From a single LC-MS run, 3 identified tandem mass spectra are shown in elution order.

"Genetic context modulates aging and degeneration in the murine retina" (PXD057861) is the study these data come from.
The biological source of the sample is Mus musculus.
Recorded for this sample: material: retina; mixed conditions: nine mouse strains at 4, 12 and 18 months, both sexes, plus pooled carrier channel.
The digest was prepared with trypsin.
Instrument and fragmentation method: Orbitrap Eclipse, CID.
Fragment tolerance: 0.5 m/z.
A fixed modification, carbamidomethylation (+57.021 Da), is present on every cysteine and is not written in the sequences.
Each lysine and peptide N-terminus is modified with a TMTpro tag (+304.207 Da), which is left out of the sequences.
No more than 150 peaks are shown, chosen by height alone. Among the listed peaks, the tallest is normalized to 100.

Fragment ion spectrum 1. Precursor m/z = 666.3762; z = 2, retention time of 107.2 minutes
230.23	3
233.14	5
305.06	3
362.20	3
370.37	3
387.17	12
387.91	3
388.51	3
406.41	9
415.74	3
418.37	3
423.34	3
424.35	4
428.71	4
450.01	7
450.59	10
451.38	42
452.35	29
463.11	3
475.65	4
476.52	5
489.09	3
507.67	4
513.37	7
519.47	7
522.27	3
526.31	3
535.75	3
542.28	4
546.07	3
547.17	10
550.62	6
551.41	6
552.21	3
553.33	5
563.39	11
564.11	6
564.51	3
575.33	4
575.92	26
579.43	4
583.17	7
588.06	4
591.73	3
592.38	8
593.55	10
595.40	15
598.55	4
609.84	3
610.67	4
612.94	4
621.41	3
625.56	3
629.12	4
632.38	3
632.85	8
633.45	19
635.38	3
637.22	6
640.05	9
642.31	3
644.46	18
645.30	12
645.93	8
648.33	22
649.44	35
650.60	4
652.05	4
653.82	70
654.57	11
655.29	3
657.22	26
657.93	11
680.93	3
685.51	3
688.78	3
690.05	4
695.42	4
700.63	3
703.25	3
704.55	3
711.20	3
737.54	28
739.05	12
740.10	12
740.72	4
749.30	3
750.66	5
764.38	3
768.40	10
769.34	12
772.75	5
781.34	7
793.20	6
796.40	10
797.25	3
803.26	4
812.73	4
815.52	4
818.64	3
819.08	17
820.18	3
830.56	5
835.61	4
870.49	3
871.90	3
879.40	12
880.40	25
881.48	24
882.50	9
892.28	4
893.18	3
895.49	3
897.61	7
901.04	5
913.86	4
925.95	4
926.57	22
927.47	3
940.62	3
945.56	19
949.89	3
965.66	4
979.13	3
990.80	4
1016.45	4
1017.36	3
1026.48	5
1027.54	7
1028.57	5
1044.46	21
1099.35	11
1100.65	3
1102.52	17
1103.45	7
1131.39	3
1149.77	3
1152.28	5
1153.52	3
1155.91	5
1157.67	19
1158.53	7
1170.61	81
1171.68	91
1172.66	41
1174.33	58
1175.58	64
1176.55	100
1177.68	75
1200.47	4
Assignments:
y5 593.55
y7 926.57
b1 406.41
b2 592.38
b4 796.40
b5 897.61
b6 1044.46
b7 1157.67
b5-18 879.40
parent-18^2 657.22
b4 M+1 797.25
y7 M+1 927.47
b7 M+1 1158.53
Best candidate: TWFGTFIR (strong)
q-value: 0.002
Protein's organism: Mus musculus

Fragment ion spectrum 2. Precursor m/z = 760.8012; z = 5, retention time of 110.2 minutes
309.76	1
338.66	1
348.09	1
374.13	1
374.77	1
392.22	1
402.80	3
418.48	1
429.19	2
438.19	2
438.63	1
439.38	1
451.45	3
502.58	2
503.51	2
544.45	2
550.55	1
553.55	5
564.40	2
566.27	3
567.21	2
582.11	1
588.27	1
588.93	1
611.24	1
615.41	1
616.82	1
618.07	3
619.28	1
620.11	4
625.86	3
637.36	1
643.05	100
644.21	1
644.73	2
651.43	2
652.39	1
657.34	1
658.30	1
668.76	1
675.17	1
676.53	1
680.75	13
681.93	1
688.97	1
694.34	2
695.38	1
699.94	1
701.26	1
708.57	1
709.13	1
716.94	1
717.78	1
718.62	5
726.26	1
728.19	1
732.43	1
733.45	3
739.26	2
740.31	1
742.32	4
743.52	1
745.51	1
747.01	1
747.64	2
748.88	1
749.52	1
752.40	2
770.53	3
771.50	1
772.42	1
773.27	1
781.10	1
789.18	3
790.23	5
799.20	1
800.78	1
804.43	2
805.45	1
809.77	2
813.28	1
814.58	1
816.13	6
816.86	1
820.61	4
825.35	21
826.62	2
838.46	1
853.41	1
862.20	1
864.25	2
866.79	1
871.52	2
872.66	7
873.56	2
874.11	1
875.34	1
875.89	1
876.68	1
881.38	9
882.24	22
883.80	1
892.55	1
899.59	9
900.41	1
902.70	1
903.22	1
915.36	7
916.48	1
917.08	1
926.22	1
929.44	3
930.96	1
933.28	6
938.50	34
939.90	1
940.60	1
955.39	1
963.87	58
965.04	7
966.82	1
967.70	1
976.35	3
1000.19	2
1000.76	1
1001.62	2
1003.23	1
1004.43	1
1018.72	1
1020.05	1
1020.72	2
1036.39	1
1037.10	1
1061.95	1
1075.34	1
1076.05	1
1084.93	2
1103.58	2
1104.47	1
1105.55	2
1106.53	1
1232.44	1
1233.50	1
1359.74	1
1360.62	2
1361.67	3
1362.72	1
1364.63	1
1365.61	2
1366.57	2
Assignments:
y1 451.45
y2 566.27
y3 694.34
y15^2 963.87
y15^3 643.05
y22^3 899.59
b13^2 825.35
b14^2 881.38
b15^2 938.50
y16^3 or y9^2 680.75
y2 M+1 567.21
Best candidate: SPEEGAETPVYLALLPPDAEGPHGQFVQDK (strong)
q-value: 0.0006

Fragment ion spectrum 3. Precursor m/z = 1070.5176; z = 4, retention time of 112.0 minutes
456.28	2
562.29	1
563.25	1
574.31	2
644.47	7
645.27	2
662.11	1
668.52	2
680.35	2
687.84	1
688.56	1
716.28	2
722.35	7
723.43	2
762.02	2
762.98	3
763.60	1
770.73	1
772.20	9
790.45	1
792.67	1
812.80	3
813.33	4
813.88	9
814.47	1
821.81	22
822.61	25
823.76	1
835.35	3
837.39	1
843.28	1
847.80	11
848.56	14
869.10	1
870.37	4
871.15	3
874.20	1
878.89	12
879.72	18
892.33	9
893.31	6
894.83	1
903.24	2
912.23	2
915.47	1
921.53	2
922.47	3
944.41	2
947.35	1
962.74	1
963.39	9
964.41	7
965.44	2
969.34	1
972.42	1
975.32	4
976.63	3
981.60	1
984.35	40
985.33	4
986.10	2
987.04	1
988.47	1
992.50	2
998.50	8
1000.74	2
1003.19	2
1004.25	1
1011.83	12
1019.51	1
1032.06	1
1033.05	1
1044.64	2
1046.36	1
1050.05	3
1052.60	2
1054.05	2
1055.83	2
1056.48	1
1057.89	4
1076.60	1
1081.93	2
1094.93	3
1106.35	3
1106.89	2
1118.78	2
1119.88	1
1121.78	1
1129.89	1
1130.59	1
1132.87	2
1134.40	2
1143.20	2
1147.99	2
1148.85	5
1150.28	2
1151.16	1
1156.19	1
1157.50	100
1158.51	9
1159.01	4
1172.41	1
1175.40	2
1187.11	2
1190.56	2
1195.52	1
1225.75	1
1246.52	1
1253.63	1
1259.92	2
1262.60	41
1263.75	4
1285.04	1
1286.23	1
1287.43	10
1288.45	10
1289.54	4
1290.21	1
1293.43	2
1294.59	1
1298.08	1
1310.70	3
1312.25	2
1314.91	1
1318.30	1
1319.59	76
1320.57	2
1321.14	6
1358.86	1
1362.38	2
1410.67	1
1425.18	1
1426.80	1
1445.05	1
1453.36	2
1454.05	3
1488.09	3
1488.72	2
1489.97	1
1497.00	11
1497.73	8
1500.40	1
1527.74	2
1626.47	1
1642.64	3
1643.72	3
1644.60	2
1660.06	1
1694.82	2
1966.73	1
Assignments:
y6 722.35
y7 835.35
y8 892.33
y9 963.39
y13 1287.43
y13^2 644.47
y17 1642.64
y17^2 821.81
y18^2 878.89
y20^2 984.35
b13 1694.82
b13^2 847.80
b16^2 1011.83
b18^2 1157.50
b20^2 1262.60
b21^2 1319.59
b25^2 1497.00
y6 M+1 723.43
y8 M+1 893.31
y9 M+1 964.41
y17 M+1 1643.72
Best candidate: GLVPLHWADDDGNPTEQYPLNPNGSPGGIAGICSQDGR (strong)
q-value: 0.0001
Protein's organism: Mus musculus